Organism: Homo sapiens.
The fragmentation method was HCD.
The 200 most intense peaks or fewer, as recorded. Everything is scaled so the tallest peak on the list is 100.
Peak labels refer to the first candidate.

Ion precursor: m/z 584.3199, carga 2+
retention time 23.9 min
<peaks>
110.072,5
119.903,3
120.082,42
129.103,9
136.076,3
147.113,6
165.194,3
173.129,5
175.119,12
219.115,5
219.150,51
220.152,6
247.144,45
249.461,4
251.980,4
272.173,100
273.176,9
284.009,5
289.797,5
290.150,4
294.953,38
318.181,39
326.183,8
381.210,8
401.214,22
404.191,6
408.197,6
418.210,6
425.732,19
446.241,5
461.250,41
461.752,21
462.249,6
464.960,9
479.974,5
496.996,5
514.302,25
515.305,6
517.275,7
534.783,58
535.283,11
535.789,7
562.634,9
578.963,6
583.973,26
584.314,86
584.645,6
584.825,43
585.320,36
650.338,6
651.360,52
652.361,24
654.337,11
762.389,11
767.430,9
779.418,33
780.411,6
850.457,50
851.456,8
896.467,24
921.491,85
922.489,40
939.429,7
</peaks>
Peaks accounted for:
- immonium H, 110.072
- immonium F, 120.082
- y1, 175.119
- int. FA, 219.115
- a2, 219.150
- a2+i, 220.152
- b2, 247.144
- y2, 272.173
- y2+i, 273.176
- int. FAA, 290.150
- b3, 318.181
- y5^2, 326.183
- y6-H2O^2, 381.210
- y3, 401.214
- int. AAQH, 408.197
- int. FAAQ, 418.210
- y7^2, 425.732
- y8^2, 461.250
- y8^2+i, 461.752
- y8^2+2i, 462.249
- y4, 514.302
- y4+i, 515.305
- b5, 517.275
- y9^2, 534.783
- y9^2+i, 535.283
- y9^2+2i, 535.789
- y5, 651.360
- y5+i, 652.361
- b6, 654.337
- y6-NH3, 762.389
- b7, 767.430
- y6, 779.418
- y7, 850.457
- y7+i, 851.456
- b8, 896.467
- y8, 921.491
- y8+i, 922.489
Sequences that fit:
* VFAAQHIEPR | 99%
Theoretical neutral mass: 1166.6196 Da; Intensity explained: 72%; Bonds covered: 9 of 9; Source protein: Transmembrane protein 255B (TMEM255B, Q8WV15); Species: Homo sapiens